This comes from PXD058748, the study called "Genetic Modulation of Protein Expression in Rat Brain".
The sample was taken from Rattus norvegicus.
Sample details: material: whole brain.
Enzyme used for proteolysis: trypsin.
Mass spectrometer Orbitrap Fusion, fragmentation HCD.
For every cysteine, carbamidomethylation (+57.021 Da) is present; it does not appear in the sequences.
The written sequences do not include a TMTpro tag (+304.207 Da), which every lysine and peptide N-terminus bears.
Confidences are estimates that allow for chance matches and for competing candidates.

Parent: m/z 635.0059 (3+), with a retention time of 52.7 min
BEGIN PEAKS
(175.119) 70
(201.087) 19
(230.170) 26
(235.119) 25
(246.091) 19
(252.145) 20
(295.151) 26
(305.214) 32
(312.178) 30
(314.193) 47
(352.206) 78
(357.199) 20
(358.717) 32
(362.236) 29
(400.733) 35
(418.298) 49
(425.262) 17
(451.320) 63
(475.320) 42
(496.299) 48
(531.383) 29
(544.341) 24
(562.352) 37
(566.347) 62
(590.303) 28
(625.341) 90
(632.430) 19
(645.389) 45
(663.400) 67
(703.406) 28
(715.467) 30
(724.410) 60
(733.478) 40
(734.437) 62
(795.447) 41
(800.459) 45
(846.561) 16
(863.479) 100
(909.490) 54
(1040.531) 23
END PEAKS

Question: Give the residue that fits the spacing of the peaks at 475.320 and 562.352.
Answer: A difference of 87.032 is observed; it matches serine (S), residue mass 87.032.

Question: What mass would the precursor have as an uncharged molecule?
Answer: 1901.996 Da [(m/z − 1.00728) × 3].

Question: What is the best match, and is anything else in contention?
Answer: GLSTAEMNAVEAIHR
Estimated probability: 0.99

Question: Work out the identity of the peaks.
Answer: [(175.119, "y_1"), (201.087, "internal-AE"), (246.091, "internal-MN"), (295.151, "y_2-NH3"), (305.214, "tag ion"), (312.178, "y_2"), (362.236, "b_1"), (425.262, "y_3"), (475.320, "b_2"), (496.299, "y_4"), (544.341, "b_3-H2O"), (562.352, "b_3"), (625.341, "y_5"), (645.389, "b_4-H2O"), (663.400, "b_4"), (724.410, "y_6"), (734.437, "b_5"), (795.447, "y_7"), (863.479, "b_6"), (909.490, "y_8"), (1040.531, "y_9")]

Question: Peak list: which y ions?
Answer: y1, y2, y3, y4, y5, y6, y7, y8 and y9.

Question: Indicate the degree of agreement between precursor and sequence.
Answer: The mass error is +0.3 ppm, as the calculated m/z is 635.0057.

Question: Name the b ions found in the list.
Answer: b1, b2, b3, b4, b5 and b6.